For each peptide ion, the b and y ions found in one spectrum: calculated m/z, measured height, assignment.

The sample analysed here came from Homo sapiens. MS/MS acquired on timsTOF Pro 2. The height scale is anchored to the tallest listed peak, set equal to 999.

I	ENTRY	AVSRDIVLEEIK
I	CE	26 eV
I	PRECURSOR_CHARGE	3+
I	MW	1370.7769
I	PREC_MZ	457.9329
#,mz,rel. int.,Annotation
1,518.282,999,y4
2,529.273,323,b5
3,601.343,876,y10^2+
4,631.366,752,y5
5,642.357,341,b6
6,730.435,423,y6

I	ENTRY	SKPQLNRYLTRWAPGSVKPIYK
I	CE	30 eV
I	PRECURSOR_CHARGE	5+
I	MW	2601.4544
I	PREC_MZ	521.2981
#,mz,rel. int.,Annotation
1,310.176,700,y2
2,374.242,999,y6^2+
3,423.260,526,y3
4,494.272,879,b8^2+
5,520.313,898,y4
6,554.330,557,b5
7,648.408,712,y5
8,701.404,532,y12^2+
9,807.947,694,b13^2+
10,808.470,144,y14^2+
11,856.473,520,b14^2+
12,978.034,401,b17^2+
13,987.537,658,b8
14,1100.621,138,b9
15,1145.645,598,y19^2+
16,1245.699,281,y11

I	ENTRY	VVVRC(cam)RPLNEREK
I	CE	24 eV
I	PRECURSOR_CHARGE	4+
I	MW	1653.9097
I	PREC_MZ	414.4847
#,mz,rel. int.,Annotation
1,385.726,999,b6^2+
2,432.257,353,y3
3,547.816,806,b9^2+
4,561.299,638,y4
5,675.342,764,y5
6,788.426,714,y6
7,885.479,386,y7

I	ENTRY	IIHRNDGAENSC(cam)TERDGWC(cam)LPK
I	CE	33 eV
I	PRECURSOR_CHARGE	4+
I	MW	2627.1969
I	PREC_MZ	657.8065
#,mz,rel. int.,Annotation
1,227.175,468,b2
2,244.166,674,y2
3,375.206,999,b6^2+
4,403.717,885,b7^2+
5,503.757,851,b9^2+
6,520.335,325,b4
7,560.778,737,b10^2+
8,580.779,388,y9^2+
9,604.294,805,b11^2+
10,703.360,451,y5
11,749.405,331,b6
12,754.835,514,y12^2+
13,760.381,565,y6
14,806.427,462,b7
15,811.856,759,y13^2+
16,875.408,405,y7
17,963.430,617,b17^2+
18,997.920,440,y17^2+
19,1006.506,400,b9
20,1136.484,394,b19^2+

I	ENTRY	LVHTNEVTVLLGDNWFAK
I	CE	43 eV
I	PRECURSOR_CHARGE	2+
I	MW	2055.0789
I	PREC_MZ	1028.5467
#,mz,rel. int.,Annotation
1,350.219,999,b3
2,565.309,455,b5
3,665.341,507,y5
4,694.352,698,b6
5,793.420,397,b7
6,837.389,66,y7
7,894.468,426,b8
8,993.536,558,b9
9,1063.557,382,y9
10,1106.620,786,b10
11,1162.625,624,y10
12,1219.704,543,b11
13,1263.673,654,y11
14,1362.742,154,y12
15,1605.827,272,y14

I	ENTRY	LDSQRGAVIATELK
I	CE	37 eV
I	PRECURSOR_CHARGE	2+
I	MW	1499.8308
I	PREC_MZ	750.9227
#,mz,rel. int.,Annotation
1,229.118,336,b2
2,260.197,414,y2
3,490.287,999,y4
4,561.324,473,y5
5,657.331,263,b6
6,674.408,385,y6
7,728.369,794,b7
8,827.437,185,b8
9,844.514,49,y8
10,901.535,210,y9
11,940.521,234,b9
12,1011.558,234,b10
13,1112.606,390,b11
14,1241.648,258,b12
15,1354.733,346,b13

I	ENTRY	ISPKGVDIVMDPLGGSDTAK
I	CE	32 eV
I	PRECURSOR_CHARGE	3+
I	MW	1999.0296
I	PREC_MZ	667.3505
#,mz,rel. int.,Annotation
1,319.198,209,y3
2,374.695,432,y8^2+
3,405.740,460,b8^2+
4,423.222,999,y9^2+
5,455.274,398,b9^2+
6,480.735,375,y10^2+
7,521.257,152,y5
8,546.255,381,y11^2+
9,578.278,451,y6
10,578.308,336,b11^2+
11,582.361,209,b6
12,626.834,319,b12^2+
13,635.299,824,y7
14,683.376,299,b13^2+
15,697.388,161,b7
16,740.397,415,b15^2+
17,748.384,102,y8
18,810.472,813,b8
19,845.436,954,y9
20,909.540,756,b9
21,943.980,296,y19^2+
22,960.463,567,y10
23,1040.581,215,b10
24,1091.504,96,y11
25,1155.608,268,b11

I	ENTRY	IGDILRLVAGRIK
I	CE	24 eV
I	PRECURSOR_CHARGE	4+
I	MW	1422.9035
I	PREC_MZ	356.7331
#,mz,rel. int.,Annotation
1,416.298,542,y3
2,513.351,999,y9^2+
3,544.357,437,y5
4,569.893,834,y10^2+
5,668.409,503,b6
6,756.509,417,y7

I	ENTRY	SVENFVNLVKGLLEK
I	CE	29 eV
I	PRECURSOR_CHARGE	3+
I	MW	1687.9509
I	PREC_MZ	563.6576
#,mz,rel. int.,Annotation
1,556.856,699,y10^2+
2,630.390,746,y11^2+
3,687.411,999,y12^2+
4,687.440,188,y6
5,751.932,699,y13^2+
6,786.508,376,y7
7,1013.635,576,y9

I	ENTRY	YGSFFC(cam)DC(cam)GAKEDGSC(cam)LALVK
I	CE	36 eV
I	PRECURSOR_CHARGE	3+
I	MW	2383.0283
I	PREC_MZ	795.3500
#,mz,rel. int.,Annotation
1,308.124,702,b3
2,359.265,421,y3
3,430.302,497,y4
4,455.193,191,b4
5,543.386,234,y5
6,602.261,511,b5
7,610.321,516,y11^2+
8,674.350,315,y13^2+
9,703.417,320,y6
10,754.366,693,y14^2+
11,762.292,158,b6
12,797.800,110,b14^2+
13,811.879,53,y15^2+
14,847.471,430,y8
15,877.319,368,b7
16,891.895,683,y16^2+
17,962.498,205,y9
18,965.429,999,y17^2+
19,1038.963,636,y18^2+
20,1082.479,244,y19^2+
21,1091.540,134,y10
22,1094.371,196,b9
23,1110.990,488,y20^2+
24,1119.469,449,b20^2+
25,1219.635,401,y11